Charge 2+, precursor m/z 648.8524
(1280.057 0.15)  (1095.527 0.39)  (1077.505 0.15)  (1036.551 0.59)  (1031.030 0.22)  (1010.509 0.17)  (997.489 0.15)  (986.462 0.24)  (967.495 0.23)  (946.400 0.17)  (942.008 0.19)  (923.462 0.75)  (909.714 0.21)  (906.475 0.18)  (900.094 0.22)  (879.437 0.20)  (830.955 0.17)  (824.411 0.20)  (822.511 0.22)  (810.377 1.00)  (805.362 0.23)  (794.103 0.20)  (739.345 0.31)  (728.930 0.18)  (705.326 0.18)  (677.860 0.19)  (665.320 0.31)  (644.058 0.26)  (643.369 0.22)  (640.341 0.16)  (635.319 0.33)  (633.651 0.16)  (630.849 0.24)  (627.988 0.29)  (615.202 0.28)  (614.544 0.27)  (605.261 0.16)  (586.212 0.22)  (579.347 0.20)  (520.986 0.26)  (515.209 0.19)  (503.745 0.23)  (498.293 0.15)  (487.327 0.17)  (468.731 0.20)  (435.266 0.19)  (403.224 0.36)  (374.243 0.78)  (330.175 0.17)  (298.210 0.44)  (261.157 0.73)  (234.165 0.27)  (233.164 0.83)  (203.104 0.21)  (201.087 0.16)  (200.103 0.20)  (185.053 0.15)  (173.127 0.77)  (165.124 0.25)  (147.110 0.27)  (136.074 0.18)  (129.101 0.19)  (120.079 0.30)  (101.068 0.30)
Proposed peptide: FILLAC(+57.02)DGLFK 99%
Modifications: carbamidomethylation on C6
Elemental formula: C62H97N13O15S
Calculated mass: 1295.6948 Da
Bonds covered: 5 of 10
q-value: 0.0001
Organism: Homo sapiens
Measured neutral mass: 1295.690 Da
What each peak is: 120.08 = immonium F | 129.10 = y1-H2O | 147.11 = y1 | 233.16 = a2 | 261.16 = b2 | 298.21 = int(LLA) | 374.24 = b3 | 487.33 = b4 | 640.34 = precursor-NH3²⁺ | 739.35 = y6 | 810.38 = y7 | 923.46 = y8 | 1036.55 = y9

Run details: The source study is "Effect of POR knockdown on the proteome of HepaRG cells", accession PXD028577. Sample source (organism): Homo sapiens. Conditions of this sample: strain: HepaRG; material: differentiated HepaRG cells. Digestion of the proteins employed trypsin. Acquisition instrument: 6550 iFunnel Q-TOF LC/MS.